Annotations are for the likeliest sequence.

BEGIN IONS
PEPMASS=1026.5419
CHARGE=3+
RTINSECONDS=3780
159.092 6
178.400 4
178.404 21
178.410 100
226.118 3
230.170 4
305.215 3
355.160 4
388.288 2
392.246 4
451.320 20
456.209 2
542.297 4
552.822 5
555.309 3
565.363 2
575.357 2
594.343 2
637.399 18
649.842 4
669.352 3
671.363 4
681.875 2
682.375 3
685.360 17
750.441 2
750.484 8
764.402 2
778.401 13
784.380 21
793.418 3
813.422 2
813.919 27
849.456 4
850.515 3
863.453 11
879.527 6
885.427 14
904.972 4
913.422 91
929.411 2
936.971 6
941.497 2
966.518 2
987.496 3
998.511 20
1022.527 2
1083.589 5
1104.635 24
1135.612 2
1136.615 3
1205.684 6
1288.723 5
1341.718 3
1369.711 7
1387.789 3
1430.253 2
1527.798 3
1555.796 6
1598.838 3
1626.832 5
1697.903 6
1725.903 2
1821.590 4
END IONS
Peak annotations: 451.32 is y(1), 637.40 is y(2), 750.48 is y(3), 879.53 is y(4), 1104.64 is y(6), 552.82 is y(6) 2+, 1205.68 is y(7), 575.36 is b(2), 1083.59 is b(8), 542.30 is b(8) 2+, 649.84 is b(10) 2+, 1369.71 is b(11), 685.36 is b(11) 2+, 1555.80 is b(12), 778.40 is b(12) 2+, 1626.83 is b(13), 813.92 is b(13) 2+, 1725.90 is b(14), 863.45 is b(14) 2+, 936.97 is b(15) 2+, 987.50 is b(16) 2+, 594.34 is y(7)-H2O 2+, 1288.72 is y(8)-CH4SO, 1387.79 is y(9)-CH4SO, 1341.72 is a(11), 1527.80 is a(12), 1598.84 is a(13), 1697.90 is a(14), 226.12 is internal-PGA, 355.16 is internal-PQE, 456.21 is internal-TPQE, 159.09 is Imm-W, 305.22 is whole tag
Interpretation: (+304.21)-NRPPGAADNTAWAVM(+15.99)TPQELWK(+304.21), firm
Modifications: a TMTpro tag on the N-terminus, oxidation on M15 and a TMTpro tag on K22
Elemental formula: C125[13C]14H215N33[15N]4O39S
Calculated monoisotopic mass: 3076.6050 Da
Intensity explained: 42%
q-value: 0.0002
Source protein: Clustered mitochondria protein homolog (CLUH, O75153)
Location: 875-896
Neutral mass: 3076.604 Da
Residues whose order the peaks leave open: N1-R2, P3-D8, N9-T10, P17-Q18

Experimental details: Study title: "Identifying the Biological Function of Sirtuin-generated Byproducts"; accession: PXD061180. Source species: Homo sapiens. Sample conditions: strain: HCT116; material: cell lysate; extract: soluble fraction after 48-58 °C heat gradient; multiplexed treatments: water control, O-acetyl-ADP-ribose, ADP-ribose, nicotinamide, NAD, AMP (1 mM each). Digest: trypsin. Data were collected with HCD fragmentation on Orbitrap Fusion Lumos.